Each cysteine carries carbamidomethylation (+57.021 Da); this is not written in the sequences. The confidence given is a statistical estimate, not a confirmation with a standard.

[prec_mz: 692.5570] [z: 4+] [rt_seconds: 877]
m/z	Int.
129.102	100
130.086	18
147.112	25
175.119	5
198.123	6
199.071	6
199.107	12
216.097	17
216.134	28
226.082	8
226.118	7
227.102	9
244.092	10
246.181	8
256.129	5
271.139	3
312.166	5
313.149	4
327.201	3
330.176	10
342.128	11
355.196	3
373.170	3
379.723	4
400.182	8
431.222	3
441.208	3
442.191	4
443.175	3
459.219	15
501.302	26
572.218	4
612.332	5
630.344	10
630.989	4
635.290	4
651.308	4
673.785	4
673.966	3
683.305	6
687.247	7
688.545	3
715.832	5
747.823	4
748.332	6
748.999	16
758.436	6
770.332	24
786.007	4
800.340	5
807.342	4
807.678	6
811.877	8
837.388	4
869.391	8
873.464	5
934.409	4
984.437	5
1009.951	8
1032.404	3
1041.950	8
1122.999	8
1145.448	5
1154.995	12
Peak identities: {"147.112": "y1 +K", "246.181": "y2 +V", "501.302": "y5 +PSA", "630.344": "y6 +E", "758.436": "y7 +K", "379.723": "y7^2+", "873.464": "y8 +D", "683.305": "y12^2+", "747.823": "y13^2+ +E", "811.877": "y14^2+ +K", "869.391": "y15^2+ +D", "984.437": "y17^2+ +TE", "1041.950": "y18^2+ +D", "1154.995": "y20^2+ +PE", "770.332": "y20^3+", "216.134": "b2 +SK", "330.176": "b3 +N", "459.219": "b4 +E", "800.340": "b7 +PED", "1145.448": "b10 +TED", "129.102": "y1-H2O", "130.086": "y1-NH3", "612.332": "y6-H2O", "651.308": "y12-CH4SO^2+", "715.832": "y13-CH4SO^2+", "837.388": "y15-CH4SO^2+", "1009.951": "y18-CH4SO^2+", "1122.999": "y20-CH4SO^2+", "198.123": "b2-H2O", "199.107": "b2-NH3", "312.166": "b3-H2O", "313.149": "b3-NH3", "441.208": "b4-H2O", "442.191": "b4-NH3", "431.222": "a4", "216.097": "int. NE-CO", "226.082": "int. NE-H2O", "227.102": "int. EP", "244.092": "int. NE", "256.129": "int. PSA", "342.128": "int. PED", "355.196": "int. KEP", "373.170": "int. EDK", "443.175": "int. PEDT", "572.218": "int. PEDTE", "687.247": "int. PEDTED", "748.332": "y13^2+ 13C"}
Top hit: SKNEPEDTEDKEGCQM[+15.9949]DKEPSAVK, firm
PTMs: oxidation on M16
Chemical formula: C110H179N31O48S2
Theoretical neutral mass: 2766.1960 Da
Mass error: +1.0 ppm
Cleavages seen: 15 of 23

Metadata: This one is from Homo sapiens. Sample details: clinical group: histologically normal; time: fetal; material: testis; extract: basic reversed-phase peptide fractionation; method: basic reversed-phase fractionation, LTQ Orbitrap Elite; fraction: 14. The proteins were cleaved with trypsin. The spectra were recorded with HCD fragmentation.